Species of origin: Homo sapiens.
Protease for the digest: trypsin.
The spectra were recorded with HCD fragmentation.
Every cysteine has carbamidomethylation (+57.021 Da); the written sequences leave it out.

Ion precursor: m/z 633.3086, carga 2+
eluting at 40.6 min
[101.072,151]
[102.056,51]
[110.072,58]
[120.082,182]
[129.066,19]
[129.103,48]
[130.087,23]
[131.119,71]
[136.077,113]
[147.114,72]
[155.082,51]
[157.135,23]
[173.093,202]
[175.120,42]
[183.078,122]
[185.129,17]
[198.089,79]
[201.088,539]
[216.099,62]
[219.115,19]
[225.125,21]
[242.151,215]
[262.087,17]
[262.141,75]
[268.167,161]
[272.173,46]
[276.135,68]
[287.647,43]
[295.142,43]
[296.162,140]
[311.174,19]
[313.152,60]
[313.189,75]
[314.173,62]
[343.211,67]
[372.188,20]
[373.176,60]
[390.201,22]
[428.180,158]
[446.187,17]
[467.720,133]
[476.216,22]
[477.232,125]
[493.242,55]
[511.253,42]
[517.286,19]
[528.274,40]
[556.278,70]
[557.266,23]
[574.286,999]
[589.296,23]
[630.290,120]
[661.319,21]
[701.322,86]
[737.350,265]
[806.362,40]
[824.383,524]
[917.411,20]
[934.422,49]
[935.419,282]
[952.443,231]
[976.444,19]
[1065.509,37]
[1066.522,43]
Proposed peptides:
1. EAIQSYPSQDK [very high, 99%]
Matched intensity: 78%
Species: Homo sapiens
Neutral mass: 1264.603 Da
Stretches of unproven order: E1-A2
Fragment annotation:
101.072,imm Q
102.056,a1
129.103,y1-H2O
130.087,y1-NH3
136.077,imm Y
147.114,y1
157.135,internal AI-CO
173.093,a2
183.078,b2-H2O
185.129,internal AI
198.089,internal QS-H2O
201.088,b2
216.099,internal QS
242.151,internal IQ
262.141,y2
287.647,y5++
295.142,internal PSQ-H2O
296.162,b3-H2O
313.152,internal PSQ
313.189,internal AIQ
314.173,b3
372.188,y3-H2O
373.176,y3-NH3
390.201,y3
428.180,internal PSQD
467.720,y8-H2O++
476.216,internal QSYP
477.232,y4
511.253,b5-H2O
556.278,y5-H2O
574.286,y5
737.350,y6
824.383,y7
935.419,y8-NH3
952.443,y8